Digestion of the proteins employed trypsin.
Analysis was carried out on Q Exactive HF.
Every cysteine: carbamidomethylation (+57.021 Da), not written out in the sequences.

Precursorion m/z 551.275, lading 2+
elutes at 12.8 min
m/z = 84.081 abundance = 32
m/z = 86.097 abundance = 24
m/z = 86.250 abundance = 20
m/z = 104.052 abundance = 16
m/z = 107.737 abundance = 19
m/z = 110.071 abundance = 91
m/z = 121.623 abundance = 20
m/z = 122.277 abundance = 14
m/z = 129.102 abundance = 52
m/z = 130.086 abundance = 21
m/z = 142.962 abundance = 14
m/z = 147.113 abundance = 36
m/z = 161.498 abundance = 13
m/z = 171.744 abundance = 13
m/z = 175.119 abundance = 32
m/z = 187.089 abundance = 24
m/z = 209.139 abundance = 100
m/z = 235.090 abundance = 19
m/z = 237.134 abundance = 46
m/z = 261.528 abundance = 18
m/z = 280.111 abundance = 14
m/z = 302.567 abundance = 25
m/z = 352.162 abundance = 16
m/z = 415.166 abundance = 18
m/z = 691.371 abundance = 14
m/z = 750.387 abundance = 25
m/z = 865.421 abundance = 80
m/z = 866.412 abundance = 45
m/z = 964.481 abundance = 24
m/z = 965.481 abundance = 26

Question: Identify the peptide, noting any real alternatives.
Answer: HVDFVQNSR
ID confidence: high
Lower-ranked matches: nothing close

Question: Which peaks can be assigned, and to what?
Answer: H immonium at 110.071, y1 at 175.119, a2 at 209.139, b2 at 237.134, b3 at 352.162, y6 at 750.387, y7 at 865.421, y8 at 964.481, y8 isotope at 965.481

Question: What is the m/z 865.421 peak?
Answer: The ion at m/z 865.421 is y7, corresponding to the last 7 residues (DFVQNSR), charge 1+.

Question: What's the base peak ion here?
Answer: The peak at m/z 209.139 belongs to a2, i.e. the first 2 residues (HV), charge 1+, minus CO.

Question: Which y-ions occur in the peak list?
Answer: y1, y6, y7 and y8.

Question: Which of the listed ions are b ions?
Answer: b2 and b3.